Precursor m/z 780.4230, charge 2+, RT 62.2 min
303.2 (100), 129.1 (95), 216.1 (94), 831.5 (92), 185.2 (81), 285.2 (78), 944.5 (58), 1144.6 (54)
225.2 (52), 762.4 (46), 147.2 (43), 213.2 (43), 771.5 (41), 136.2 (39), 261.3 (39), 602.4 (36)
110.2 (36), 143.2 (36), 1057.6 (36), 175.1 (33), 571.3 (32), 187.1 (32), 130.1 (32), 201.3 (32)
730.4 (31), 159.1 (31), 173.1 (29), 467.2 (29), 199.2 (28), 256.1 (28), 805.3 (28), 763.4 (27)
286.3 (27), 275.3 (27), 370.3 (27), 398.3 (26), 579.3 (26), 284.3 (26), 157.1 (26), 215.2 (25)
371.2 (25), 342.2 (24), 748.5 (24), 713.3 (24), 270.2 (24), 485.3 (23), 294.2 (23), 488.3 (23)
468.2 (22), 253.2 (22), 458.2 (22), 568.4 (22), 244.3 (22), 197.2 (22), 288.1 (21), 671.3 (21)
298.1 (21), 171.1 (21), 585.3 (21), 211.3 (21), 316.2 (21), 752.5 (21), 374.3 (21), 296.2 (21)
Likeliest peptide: TNSLSLLTQNNLNK (0.99)
Backbone bonds with an ion: 12 of 13; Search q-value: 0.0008; Order not fixed by the main ion series: T1-N2
Peak annotations: {"y(1)": 147.2, "y(2)": 261.3, "y(3)": 374.3, "y(4)": 488.3, "y(5)": 602.4, "y(6)": 730.4, "y(7)": 831.5, "y(8)": 944.5, "y(9)": 1057.6, "y(10)": 1144.6, "b(2)": 216.1, "b(3)": 303.2, "y(1)-H2O": 129.1, "y(5)-NH3": 585.3, "y(6)-NH3": 713.3, "b(2)-NH3": 199.2, "b(3)-H2O": 285.2, "b(4)-H2O": 398.3, "b(5)-H2O": 485.3, "a(3)": 275.3, "prec-H2O++": 771.5}

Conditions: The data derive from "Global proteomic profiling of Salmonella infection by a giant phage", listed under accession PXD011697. Sample species: Salmonella phage SPN3US. Experimental condition: material: cells; medium: M9CA medium with glucose. The sample was digested using trypsin. MS instrument: Orbitrap Fusion Lumos. Fragment masses are of low resolution, good to about 0.5 m/z.